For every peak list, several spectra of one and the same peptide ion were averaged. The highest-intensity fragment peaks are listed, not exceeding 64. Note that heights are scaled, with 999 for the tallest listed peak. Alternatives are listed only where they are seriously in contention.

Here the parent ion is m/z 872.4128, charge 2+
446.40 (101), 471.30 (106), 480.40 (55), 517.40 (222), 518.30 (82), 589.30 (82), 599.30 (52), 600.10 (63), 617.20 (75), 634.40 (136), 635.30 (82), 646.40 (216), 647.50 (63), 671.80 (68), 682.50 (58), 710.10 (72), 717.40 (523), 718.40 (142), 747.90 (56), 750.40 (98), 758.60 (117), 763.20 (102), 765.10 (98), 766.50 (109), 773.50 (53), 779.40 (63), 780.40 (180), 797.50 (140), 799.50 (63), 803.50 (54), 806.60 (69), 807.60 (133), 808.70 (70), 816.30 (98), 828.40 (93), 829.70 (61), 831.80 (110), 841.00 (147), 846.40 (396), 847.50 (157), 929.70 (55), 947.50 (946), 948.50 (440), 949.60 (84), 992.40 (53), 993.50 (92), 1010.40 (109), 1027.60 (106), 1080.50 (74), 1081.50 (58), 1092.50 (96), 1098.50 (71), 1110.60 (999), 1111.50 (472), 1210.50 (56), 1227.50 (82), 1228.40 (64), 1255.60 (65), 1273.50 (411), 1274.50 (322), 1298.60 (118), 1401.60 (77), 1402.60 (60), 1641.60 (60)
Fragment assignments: 446.40 y4 | 471.30 b4 | 517.40 y5 | 518.30 y5 M+1 | 617.20 b5-17 | 634.40 b5 | 646.40 y6 | 647.50 y6 M+1 | 717.40 y7 | 718.40 y7 M+1 | 758.60 y13^2 | 779.40 b6-18 | 780.40 b6-17 | 797.50 b6 | 828.40 y8-18 | 846.40 y8 | 847.50 y8 M+1 | 947.50 y9 | 948.50 y9 M+1 | 1010.40 b8-17 | 1027.60 b8 | 1080.50 b9-18 | 1092.50 y10-18 | 1098.50 b9 | 1110.60 y10 | 1111.50 y10 M+1 | 1210.50 b10-17 | 1227.50 b10 | 1228.40 b10 M+1 | 1255.60 y11-18 | 1273.50 y11 | 1274.50 y11 M+1 | 1298.60 b11 | 1401.60 y12 | 1402.60 y12 M+1
Call: LDNQYYTEAEASLAR [firm]
Calculated monoisotopic mass: 1742.8111 Da
Share of listed intensity explained: 77%
From protein: Uncharacterized protein YegR (yegR, P76406)
Residues: 42-56
Organism: Escherichia coli
Order not fixed by the main ion series: L1-D2, S12-R15

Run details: The sample material stems from Escherichia coli. How were the ions fragmented? By CID. The fragment scans are low resolution (about ±0.5 m/z).